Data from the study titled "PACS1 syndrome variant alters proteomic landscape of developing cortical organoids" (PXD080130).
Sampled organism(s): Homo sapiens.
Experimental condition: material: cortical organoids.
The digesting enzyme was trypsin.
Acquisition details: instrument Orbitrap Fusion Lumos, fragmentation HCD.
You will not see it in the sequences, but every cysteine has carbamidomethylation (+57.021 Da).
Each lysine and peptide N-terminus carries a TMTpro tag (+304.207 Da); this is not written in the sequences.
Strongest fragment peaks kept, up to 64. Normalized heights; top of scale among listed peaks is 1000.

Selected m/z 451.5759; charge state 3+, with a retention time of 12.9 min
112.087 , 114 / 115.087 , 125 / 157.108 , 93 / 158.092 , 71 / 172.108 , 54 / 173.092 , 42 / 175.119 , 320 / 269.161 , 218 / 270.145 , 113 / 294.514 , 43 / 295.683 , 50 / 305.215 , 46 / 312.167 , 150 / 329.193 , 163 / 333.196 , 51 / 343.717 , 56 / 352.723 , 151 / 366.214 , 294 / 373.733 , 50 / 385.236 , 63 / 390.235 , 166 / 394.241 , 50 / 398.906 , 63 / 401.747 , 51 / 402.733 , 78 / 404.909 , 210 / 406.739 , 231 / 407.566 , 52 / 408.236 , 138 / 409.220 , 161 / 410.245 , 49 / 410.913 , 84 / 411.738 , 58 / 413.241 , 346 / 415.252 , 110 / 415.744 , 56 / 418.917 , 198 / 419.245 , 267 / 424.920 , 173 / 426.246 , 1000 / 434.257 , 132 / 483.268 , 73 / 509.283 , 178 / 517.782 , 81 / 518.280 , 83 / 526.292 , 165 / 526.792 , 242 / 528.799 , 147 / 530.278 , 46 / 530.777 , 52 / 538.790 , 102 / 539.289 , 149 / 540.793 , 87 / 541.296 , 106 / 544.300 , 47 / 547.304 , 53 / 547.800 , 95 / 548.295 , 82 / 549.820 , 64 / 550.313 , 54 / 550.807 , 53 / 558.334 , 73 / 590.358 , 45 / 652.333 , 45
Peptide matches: {"ERRT(+79.97)PPGR": "99%"}
Chemical formula: C47[13C]7H95N18[15N]2O18P
Backbone bonds with an ion: 6 of 7
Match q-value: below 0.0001
Observed mass: 1351.706 Da
Order not shown by the fragments: P6-G7
Identified fragments:
m/z 175.119: y1 +R
m/z 329.193: y3 +PG
m/z 426.246: y4 +P
m/z 434.257: b1 +E
m/z 590.358: b2 +R
m/z 295.683: b2++
m/z 373.733: b3++ +R
m/z 157.108: y1-H2O
m/z 158.092: y1-NH3
m/z 312.167: y3-NH3
m/z 408.236: y4-H2O
m/z 409.220: y4-NH3
m/z 509.283: y5-H3PO4
m/z 333.196: y6-H3PO4++
m/z 415.252: b4-H3PO4++
m/z 418.917: parent-H3PO4+++
m/z 112.087: immonium R-NH3
m/z 305.215: cleaved tag